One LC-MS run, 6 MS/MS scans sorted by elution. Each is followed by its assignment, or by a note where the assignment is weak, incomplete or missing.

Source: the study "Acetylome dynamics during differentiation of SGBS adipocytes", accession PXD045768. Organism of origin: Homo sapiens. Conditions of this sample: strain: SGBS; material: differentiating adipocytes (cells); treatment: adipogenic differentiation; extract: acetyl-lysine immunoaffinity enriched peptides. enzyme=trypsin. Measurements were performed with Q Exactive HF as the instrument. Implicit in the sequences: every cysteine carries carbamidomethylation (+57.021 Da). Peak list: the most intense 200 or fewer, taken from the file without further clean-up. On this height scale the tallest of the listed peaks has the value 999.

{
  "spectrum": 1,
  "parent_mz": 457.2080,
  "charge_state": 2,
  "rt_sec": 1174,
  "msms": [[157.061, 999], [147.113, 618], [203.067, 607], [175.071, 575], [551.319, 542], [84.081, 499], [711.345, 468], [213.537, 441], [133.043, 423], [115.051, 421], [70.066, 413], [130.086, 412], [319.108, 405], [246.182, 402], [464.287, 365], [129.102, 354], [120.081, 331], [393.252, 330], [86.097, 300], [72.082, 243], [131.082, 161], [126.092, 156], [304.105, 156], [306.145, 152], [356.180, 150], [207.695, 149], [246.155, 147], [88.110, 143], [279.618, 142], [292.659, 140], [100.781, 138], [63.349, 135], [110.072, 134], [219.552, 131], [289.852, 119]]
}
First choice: SDCSAFVK [very strong]
Fragment assignments:
imm(V)	72.082
imm(K-NH3)	84.081
imm(F)	120.081
y1-H2O	129.102
y1-NH3	130.086
imm(C(cam))	133.043
y1	147.113
a2	175.071
b2	203.067
y2	246.182
internal SAF	306.145
internal CSA	319.108
y6++	356.180
y3	393.252
y4	464.287
y5	551.319
y6	711.345

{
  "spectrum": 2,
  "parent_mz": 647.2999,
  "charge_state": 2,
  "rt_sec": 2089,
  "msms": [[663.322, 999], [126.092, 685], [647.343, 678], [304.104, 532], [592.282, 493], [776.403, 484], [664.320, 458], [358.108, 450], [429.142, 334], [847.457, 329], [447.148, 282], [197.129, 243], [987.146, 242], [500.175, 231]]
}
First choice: EMDAAIASCK[+42.0106]R [strong]
Fragment assignments:
imm(K(ac)-NH3)	126.092
b3-H2O	358.108
b4-H2O	429.142
b4	447.148
b5-H2O	500.175
y4	592.282
y5	663.322
y5 iso1	664.320
y6	776.403

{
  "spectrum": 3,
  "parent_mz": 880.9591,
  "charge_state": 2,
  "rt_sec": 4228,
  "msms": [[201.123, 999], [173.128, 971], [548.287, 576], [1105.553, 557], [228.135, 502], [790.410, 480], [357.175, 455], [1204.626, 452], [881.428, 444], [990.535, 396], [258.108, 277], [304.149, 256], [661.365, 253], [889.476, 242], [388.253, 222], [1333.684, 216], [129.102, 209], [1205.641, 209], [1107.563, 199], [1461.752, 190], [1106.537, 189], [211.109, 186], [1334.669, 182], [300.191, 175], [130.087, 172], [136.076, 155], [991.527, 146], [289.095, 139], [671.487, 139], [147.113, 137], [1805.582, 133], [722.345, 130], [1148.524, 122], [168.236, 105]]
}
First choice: TVVQEVDTVEICGALK [very strong]
Fragment assignments:
y1-H2O	129.102
y1-NH3	130.087
y1	147.113
a2	173.128
b2	201.123
internal VQ	228.135
internal QE	258.108
internal CGA	289.095
b3	300.191
internal VQE	357.175
y4	388.253
y5	548.287
y6	661.365
y7	790.410
y8	889.476
y9	990.535
y10	1105.553
y11	1204.626
y12	1333.684
y13	1461.752

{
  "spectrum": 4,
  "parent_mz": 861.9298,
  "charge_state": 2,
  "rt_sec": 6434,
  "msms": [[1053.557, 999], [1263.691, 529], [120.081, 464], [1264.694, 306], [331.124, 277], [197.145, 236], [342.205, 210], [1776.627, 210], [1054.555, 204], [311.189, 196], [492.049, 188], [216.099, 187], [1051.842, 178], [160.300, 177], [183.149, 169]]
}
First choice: TNDEPIPFWTFLSR [strong]
Fragment assignments:
imm(F)	120.081
b2	216.099
b3	331.124
y8	1053.557
y8 iso1	1054.555
y10	1263.691
y10 iso1	1264.694

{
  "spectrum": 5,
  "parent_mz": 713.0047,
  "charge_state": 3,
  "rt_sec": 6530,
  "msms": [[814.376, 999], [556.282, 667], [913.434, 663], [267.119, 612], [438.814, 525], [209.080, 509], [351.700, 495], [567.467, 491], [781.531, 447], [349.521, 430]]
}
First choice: CSSVK[+42.0106]YDVEIVEEYFAR at M+1 [weak]
Fragment assignments:
y4	556.282
y6	814.376
y7	913.434

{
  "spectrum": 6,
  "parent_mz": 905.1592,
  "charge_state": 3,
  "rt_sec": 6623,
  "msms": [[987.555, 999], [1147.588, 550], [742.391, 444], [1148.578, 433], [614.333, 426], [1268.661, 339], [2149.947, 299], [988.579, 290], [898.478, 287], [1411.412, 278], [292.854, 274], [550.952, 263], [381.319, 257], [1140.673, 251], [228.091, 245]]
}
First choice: GLLCGLGAGVAEAVVVVCPMETIK[+42.0106]VK at M+1 [weak]
Fragment assignments:
b6	614.333
b8	742.391
b10	898.478
y8	987.555
y9	1147.588
b14	1268.661